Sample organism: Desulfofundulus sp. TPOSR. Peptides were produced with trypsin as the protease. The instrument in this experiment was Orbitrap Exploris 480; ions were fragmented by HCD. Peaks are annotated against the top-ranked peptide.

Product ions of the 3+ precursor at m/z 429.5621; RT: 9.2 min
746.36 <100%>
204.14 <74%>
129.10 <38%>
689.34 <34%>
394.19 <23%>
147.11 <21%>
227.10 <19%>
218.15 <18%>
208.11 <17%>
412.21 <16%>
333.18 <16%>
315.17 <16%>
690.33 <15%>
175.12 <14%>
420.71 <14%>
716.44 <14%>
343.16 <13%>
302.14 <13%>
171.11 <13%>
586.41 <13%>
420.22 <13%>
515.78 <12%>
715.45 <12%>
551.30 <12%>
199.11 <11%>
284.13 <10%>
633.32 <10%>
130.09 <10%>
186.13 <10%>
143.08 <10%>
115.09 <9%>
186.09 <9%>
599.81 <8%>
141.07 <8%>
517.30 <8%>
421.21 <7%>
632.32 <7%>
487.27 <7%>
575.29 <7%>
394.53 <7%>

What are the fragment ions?
y1 at 147.11; y2 at 218.15; y5 at 517.30; y10++ at 487.27; y11++ at 515.78; y12++ at 551.30; b2 at 186.09; y1-H2O at 129.10; y1-NH3 at 130.09; y13-NH3++ at 599.81

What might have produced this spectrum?
1. ANAGDAAAKGELAK [0.99]

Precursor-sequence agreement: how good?
Theoretical m/z 429.5615; mass error +1.4 ppm.

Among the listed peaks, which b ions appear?
b2.

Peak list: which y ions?
y1, y2, y5, y10, y11 and y12.

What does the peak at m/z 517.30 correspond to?
m/z 517.30, ion y5, the last 5 residues (GELAK), charge 1+.